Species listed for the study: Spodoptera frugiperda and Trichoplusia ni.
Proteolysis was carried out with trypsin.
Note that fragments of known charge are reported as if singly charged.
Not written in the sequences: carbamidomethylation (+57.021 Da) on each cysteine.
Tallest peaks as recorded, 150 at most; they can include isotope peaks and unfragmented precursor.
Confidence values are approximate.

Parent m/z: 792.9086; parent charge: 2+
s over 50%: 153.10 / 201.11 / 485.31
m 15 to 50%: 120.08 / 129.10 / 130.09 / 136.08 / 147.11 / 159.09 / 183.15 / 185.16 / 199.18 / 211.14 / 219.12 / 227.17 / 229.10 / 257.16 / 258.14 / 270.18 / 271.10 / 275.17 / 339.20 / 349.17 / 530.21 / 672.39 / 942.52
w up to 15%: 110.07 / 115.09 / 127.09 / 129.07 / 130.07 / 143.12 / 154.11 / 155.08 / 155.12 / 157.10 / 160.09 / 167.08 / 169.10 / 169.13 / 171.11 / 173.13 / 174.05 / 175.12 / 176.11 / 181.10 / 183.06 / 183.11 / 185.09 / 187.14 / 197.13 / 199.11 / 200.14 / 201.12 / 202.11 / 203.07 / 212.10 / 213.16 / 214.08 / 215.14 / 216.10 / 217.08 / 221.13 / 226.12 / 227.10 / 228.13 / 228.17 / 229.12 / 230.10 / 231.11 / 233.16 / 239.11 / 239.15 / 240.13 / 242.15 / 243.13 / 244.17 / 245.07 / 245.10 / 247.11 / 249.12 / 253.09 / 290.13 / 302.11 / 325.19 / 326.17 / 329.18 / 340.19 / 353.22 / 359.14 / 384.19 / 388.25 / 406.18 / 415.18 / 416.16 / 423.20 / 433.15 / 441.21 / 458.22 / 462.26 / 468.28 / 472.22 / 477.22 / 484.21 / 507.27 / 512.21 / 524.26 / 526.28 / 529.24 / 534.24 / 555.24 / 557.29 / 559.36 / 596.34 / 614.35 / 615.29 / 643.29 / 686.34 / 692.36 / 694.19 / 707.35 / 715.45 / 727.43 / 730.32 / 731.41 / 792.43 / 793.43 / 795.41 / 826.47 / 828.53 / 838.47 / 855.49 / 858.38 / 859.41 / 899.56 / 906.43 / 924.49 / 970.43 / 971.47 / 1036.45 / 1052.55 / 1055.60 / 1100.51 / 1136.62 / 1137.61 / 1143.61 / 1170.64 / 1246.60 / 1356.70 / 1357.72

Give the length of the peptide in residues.
Number of residues: 13.

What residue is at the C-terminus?
Lysine, symbol K.

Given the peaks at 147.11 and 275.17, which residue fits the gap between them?
Taking the difference yields 128.06, in agreement with glutamine (Q), residue mass 128.06.

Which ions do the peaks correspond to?
y1	147.11
y2	275.17
y3	388.25
y4	485.31
y5	614.35
y6	727.43
y7	855.49
y8	942.52
y9	1055.60
y10	1170.64
y11	1356.70
b2	229.10
b3	415.18
b4	530.21
b5	643.29
b6	730.32
b7	858.38
b8	971.47
b9	1100.51
y1-H2O	129.10
y1-NH3	130.09
y2-H2O	257.16
y2-NH3	258.14
y4-NH3	468.28
y5-H2O	596.34
y7-NH3	838.47
a2	201.11
a5	615.29
internal-LSQ	329.18
internal-PIQ	339.20
internal-LEP	340.19
internal-MWD	433.15
internal-SQLE	458.22
immonium W	159.09
immonium W isotope	160.09
a2 isotope	202.11
b2 isotope	230.10

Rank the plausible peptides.
PMWDLSQLEPIQK 99%

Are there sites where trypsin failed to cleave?
Zero.

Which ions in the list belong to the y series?
y1, y2, y3, y4, y5, y6, y7, y8, y9, y10 and y11.

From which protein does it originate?
RNA helicase (LOC118273842, A0A9R0ENI8, Spodoptera frugiperda), residues 181 to 193.

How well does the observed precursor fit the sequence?
Referenced to the computed m/z of 792.9082, the error is +0.6 ppm.